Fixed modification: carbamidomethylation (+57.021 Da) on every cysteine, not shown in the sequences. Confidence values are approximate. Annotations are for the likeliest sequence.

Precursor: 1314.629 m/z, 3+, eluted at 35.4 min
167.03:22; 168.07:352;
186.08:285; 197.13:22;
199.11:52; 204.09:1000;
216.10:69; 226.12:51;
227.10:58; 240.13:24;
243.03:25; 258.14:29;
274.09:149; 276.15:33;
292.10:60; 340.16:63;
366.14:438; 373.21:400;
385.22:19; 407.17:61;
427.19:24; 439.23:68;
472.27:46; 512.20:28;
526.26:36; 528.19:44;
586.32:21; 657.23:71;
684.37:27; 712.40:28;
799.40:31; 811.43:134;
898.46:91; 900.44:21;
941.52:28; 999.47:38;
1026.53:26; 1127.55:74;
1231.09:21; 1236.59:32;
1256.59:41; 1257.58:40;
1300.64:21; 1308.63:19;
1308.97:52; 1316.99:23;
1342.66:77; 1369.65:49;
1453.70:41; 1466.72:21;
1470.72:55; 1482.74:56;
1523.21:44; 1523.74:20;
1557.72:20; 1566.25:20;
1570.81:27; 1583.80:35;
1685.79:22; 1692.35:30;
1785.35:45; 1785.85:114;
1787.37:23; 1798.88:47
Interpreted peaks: 373.21 y_3, 811.43 y_7, 1785.85 b_33 2+ iso1, 898.46 y_8, 1342.66 y_12, 439.23 int PQNV, 340.16 int PQN, 1482.74 b_13, 1470.72 y_13, 1308.97 precursor-NH3 3+, 1369.65 b_12, 1798.88 y_16, 472.27 y_4, 1785.35 b_33 2+, 1256.59 b_11, 1453.70 y_13-NH3, 999.47 b_9, 1583.80 y_14, 276.15 y_2, 1236.59 b_23 2+, 799.40 b_7, 258.14 y_2-H2O, 684.37 b_6, 1026.53 y_9, 427.19 int SPQN, 240.13 b_2-NH3, 1685.79 y_31-NH3 2+, 586.32 y_5, 1557.72 b_29-NH3 2+, 1566.25 b_29 2+, 1308.63 precursor-H2O 3+, 385.22 b_3
Best hit: KQQGLEDAEQELLSDDASSVSQIQSQTQSPQNVPEK (0.99)
PTMs: none
Calculated monoisotopic mass: 3940.8774 Da
Intensity explained: 36%
Neutral mass: 3940.865 Da
Stretches of unproven order: K1-Q3, G4-E6, A8-E9, Q10-E11, S14-V20, S21-Q22, S25-T27, P30-Q31, E35-K36

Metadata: Digestion protease: trypsin. The spectra were recorded with HCD fragmentation.